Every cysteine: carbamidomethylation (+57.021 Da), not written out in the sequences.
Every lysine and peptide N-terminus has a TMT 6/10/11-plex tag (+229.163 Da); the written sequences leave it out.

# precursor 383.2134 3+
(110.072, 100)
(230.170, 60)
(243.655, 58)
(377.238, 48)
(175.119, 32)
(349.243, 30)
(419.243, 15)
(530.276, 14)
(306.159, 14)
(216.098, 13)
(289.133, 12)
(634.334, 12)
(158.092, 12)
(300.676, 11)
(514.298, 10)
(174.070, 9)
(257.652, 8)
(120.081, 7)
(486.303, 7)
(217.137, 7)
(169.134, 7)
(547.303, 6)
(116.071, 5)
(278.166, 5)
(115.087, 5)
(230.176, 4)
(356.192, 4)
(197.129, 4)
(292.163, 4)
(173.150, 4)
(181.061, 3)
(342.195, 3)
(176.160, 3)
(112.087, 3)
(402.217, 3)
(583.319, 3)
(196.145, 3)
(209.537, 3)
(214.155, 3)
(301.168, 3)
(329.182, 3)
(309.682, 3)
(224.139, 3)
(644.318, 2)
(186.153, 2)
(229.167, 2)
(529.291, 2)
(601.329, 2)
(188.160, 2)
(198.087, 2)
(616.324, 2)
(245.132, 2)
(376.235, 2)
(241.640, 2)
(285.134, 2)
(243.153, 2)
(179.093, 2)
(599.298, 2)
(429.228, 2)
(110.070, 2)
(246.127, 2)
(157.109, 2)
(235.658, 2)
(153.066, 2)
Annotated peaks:
- 175.119: y1
- 306.159: y2
- 419.243: y3
- 547.303: y4
- 634.334: y5
- 377.238: b1
- 514.298: b2
- 257.652: b2(2+)
- 601.329: b3
- 301.168: b3(2+)
- 157.109: y1-H2O
- 158.092: y1-NH3
- 289.133: y2-NH3
- 402.217: y3-NH3
- 529.291: y4-H2O
- 530.276: y4-NH3
- 616.324: y5-H2O
- 583.319: b3-H2O
- 292.163: b3-H2O(2+)
- 356.192: b4-H2O(2+)
- 349.243: a1
- 486.303: a2
- 198.087: int SQ-H2O
- 216.098: int SQ
- 217.137: int LM-CO
- 245.132: int LM
- 329.182: int SQL
- 110.072: immonium H
- 112.087: immonium R-NH3
- 120.081: immonium F
- 230.170: tag ion
ID: FHSQLMR [99%]
Elemental formula: C48[13C]4H83N14[15N]O12S
Calculated monoisotopic mass: 1146.6171 Da
Cleavages seen: 6 of 6
Protein: Signal recognition particle 9 kDa protein (SRP9, P49458)
Observed mass: 1146.618 Da
Stretches of unproven order: none

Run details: This one is from Homo sapiens. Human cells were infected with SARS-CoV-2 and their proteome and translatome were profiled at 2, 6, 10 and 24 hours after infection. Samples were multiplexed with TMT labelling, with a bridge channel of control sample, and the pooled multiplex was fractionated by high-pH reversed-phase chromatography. Experimental condition: run type: fraction series; material: cells; fraction: 7. Cleavage enzyme: trypsin. Instrument used: Q Exactive HF. Fragmentation used: HCD.